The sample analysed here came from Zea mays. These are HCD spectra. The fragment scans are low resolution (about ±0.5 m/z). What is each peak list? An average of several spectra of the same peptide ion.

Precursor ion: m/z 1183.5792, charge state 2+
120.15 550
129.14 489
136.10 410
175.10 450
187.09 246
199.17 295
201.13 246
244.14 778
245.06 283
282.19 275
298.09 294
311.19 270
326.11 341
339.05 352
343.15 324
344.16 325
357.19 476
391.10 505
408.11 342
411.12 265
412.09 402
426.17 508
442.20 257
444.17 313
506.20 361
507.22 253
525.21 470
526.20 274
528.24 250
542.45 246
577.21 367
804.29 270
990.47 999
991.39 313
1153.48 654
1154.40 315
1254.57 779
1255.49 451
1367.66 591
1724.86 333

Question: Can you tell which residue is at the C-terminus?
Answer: Arginine [R].

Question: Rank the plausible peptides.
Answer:
  ENLSVVDELLTYWNLADTDR - very strong

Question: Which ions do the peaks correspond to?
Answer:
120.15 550 unknown
129.14 489 unknown
136.10 410 imm(Y)
175.10 450 y1
187.09 246 unknown
199.17 295 unknown
201.13 246 unknown
244.14 778 b2
245.06 283 unknown
282.19 275 unknown
298.09 294 unknown
311.19 270 unknown
326.11 341 unknown
339.05 352 unknown
343.15 324 unknown
344.16 325 unknown
357.19 476 b3
391.10 505 y3
408.11 342 unknown
411.12 265 unknown
412.09 402 unknown
426.17 508 b4-H2O
442.20 257 unknown
444.17 313 b4
506.20 361 y4
507.22 253 unknown
525.21 470 b5-H2O
526.20 274 unknown
528.24 250 unknown
542.45 246 unknown
577.21 367 y5
804.29 270 y7
990.47 999 y8
991.39 313 y8 iso1
1153.48 654 y9
1154.40 315 y9 iso1
1254.57 779 y10
1255.49 451 y10 iso1
1367.66 591 y11
1724.86 333 y14